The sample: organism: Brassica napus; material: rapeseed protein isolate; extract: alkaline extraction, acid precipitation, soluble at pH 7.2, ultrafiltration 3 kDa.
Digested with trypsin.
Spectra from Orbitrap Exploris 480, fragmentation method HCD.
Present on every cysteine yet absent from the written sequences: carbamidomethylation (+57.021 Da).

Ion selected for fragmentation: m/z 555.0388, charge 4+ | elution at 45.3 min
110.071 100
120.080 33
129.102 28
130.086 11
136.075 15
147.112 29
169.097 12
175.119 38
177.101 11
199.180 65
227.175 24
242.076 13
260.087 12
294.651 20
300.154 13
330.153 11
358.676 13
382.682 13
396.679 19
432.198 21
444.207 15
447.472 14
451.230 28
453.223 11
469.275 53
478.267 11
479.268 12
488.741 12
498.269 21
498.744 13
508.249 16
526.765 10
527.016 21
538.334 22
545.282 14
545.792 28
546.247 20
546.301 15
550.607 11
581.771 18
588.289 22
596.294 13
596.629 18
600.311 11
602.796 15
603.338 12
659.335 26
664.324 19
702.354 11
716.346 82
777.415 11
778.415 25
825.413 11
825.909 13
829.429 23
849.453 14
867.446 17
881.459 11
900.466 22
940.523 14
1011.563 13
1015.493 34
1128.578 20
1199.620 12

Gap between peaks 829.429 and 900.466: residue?
That is a gap of 71.037, so it matches alanine (A) (residue mass 71.037).

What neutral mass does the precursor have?
The neutral mass is 2216.126 Da, from (m/z − 1.00728) × 4.

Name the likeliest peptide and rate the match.
LLGFHGQAGHAIDAIGAHFER
Probability correct: 99%

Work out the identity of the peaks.
immonium H (110.071), immonium F (120.080), y1 (175.119), a2 (199.180), b2 (227.175), y4 2+ (294.651), int AID (300.154), y6 2+ (358.676), y3 (451.230), y9 2+ (508.249), y20 4+ (526.765), y20 4+ isotope (527.016), b11 2+ (545.282), y16 3+ (550.607), y4 (588.289), y17 3+ (596.294), y17 3+ isotope (596.629), y11 2+ (600.311), y19 3+ (664.324), y6 (716.346), y16 2+ (825.413), y16 2+ isotope (825.909), y7 (829.429), b9 (881.459), y8 (900.466), y9 (1015.493), y10 (1128.578), y11 (1199.620)